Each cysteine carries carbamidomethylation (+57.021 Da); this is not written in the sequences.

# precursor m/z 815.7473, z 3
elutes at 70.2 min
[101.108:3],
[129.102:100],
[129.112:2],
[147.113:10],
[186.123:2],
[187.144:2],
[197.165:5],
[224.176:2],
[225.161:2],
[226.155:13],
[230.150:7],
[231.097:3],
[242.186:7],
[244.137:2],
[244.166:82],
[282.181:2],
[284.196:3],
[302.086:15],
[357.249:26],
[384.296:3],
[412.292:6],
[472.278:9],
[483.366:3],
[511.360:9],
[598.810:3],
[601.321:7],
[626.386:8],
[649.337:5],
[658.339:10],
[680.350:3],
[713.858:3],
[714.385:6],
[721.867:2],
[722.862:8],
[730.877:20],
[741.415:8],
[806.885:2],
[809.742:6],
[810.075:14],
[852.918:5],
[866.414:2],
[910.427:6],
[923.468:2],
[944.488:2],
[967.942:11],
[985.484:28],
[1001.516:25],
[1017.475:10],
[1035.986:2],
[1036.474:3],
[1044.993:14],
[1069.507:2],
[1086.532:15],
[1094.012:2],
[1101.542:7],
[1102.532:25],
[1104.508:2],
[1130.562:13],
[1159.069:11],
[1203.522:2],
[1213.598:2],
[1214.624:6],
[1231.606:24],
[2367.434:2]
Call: KLGLVDDEDTKTEGETIEDLPK, very high, 99%
PTMs: none; Chemical formula: C104H173N25O42; Calculated mass: 2444.2170 Da; Error: +1.3 ppm; Explained intensity: 93%; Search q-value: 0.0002; Measured neutral mass: 2444.220 Da
Peak assignments:
  129.10 y1-H2O
  244.17 y2
  985.48 b9
  357.25 y3
  1102.53 y20++
  1001.52 y9
  1231.61 y11
  730.88 y13++
  1086.53 b10
  1044.99 b19++
  810.08 p-NH3+++
  1130.56 y10
  226.16 y2-H2O
  1159.07 y21++
  967.94 y17++
  658.34 b12++
  1017.48 y18++
  147.11 y1
  472.28 y4
  511.36 b5
  722.86 b13++
  741.42 b7
  626.39 b6
  601.32 y5
  230.15 int(TK)
  242.19 b2
  1101.54 b20++
  809.74 p-H2O+++
  910.43 y16++
  412.29 b4
  1214.62 b11
  852.92 y15++
  649.34 b12-H2O++
  384.30 a4
  680.35 y12++
  598.81 b11-H2O++
  231.10 int(TE)
  713.86 b13-H2O++
  483.37 a5
  101.11 a1
  284.20 int(LGL)
  1036.47 b19-NH3++
  1069.51 b10-NH3
  1035.99 b19-H2O++
  224.18 b2-H2O
  721.87 y13-H2O++
  866.41 b16++
  1094.01 y20-NH3++
  1213.60 y11-H2O
  225.16 b2-NH3
  944.49 y8
  806.89 b15-H2O++
  282.18 b3-NH3

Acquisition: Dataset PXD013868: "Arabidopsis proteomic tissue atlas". The sample is from Arabidopsis thaliana. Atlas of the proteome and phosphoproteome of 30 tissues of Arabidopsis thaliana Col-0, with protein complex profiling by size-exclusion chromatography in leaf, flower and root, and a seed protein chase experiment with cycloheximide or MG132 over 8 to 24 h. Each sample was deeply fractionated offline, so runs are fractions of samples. Experimental condition: strain: Columbia-0; genotype: wild type. Digestion protease: trypsin. MS instrument: Q Exactive HF | fragmentation: HCD.